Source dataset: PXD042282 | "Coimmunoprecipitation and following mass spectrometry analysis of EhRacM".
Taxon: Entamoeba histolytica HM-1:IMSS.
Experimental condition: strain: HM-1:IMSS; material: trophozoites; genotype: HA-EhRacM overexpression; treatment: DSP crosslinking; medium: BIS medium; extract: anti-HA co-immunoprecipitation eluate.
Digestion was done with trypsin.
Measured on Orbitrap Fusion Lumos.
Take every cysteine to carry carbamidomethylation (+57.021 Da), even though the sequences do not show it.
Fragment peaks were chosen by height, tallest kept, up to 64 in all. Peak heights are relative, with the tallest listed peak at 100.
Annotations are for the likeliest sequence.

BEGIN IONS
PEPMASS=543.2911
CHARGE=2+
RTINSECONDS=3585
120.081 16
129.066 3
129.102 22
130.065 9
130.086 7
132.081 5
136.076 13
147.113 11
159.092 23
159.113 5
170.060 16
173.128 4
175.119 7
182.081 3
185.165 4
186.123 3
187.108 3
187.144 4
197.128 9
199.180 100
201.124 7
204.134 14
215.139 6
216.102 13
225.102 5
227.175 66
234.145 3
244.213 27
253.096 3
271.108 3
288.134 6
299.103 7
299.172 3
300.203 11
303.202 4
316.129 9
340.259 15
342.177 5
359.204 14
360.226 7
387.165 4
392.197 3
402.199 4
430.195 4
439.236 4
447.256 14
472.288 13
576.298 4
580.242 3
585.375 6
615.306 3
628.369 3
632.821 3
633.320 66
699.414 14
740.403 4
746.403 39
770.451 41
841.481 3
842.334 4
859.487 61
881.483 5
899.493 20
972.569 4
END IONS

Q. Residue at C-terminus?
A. That is arginine (R).

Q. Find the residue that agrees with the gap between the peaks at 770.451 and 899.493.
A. Gap of 129.042 observed, consistent with residue mass 129.043 for glutamate (E).

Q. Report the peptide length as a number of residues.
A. 9 residues.

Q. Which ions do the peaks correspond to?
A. 175.119: y1, 359.204: y3, 472.288: y4, 585.375: y5, 699.414: y6, 770.451: y7, 899.493: y8, 316.129: b2, 387.165: b3, 342.177: y3-NH3, 881.483: y8-H2O, 288.134: a2, 299.172: ANL internal, 159.092: Imm-W

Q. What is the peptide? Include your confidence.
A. WEANLLPSR
Confidence in the match: 99%
Lower-ranked matches: none close
Probably mixed in: ILIIGESGVGK/2 at m/z 543.33, with 147.113: y1, 204.134: y2, 227.175: b2, 303.202: y3, 340.259: b3, 360.226: y4, 447.256: y5, 576.298: y6, 633.320: y7, 746.403: y8, 859.487: y9, 972.569: y10